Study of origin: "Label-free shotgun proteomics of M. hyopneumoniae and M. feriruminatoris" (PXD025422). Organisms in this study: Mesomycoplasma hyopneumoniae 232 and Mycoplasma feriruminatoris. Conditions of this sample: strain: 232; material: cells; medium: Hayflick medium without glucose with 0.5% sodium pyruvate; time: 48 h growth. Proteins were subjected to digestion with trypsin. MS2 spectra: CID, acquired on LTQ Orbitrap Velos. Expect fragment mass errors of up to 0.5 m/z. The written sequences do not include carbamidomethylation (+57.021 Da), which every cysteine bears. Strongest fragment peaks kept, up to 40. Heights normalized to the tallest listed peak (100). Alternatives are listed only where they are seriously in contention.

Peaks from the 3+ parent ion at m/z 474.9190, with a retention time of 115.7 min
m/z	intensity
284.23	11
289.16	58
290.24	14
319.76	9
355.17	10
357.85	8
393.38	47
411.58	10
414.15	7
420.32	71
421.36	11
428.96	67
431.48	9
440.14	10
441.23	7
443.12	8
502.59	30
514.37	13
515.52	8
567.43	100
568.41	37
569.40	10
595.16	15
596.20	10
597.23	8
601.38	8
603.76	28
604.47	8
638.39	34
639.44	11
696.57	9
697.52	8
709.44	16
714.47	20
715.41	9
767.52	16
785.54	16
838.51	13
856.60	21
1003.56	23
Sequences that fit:
1) SELLASIAAFMGGR - 99%
Calculated mass: 1421.7337 Da
Mass error: +1.0 ppm
Intensity explained: 80%
Measured neutral mass: 1421.735 Da
Assigned peaks: y5(2+) at 284.23, y3 at 289.16, y6(2+) at 319.76, y7(2+) at 355.17, b7(2+) at 357.85, b8(2+) at 393.38, y4 at 420.32, y4 isotope at 421.36, b9(2+) at 428.96, b10(2+) at 502.59, b5 at 514.37, y5 at 567.43, y5 isotope at 568.41, b6 at 601.38, y6 at 638.39, y6 isotope at 639.44, y7 at 709.44, b7 at 714.47, b7 isotope at 715.41, b8-H2O at 767.52, b8 at 785.54, b9-H2O at 838.51, b9 at 856.60, b10 at 1003.56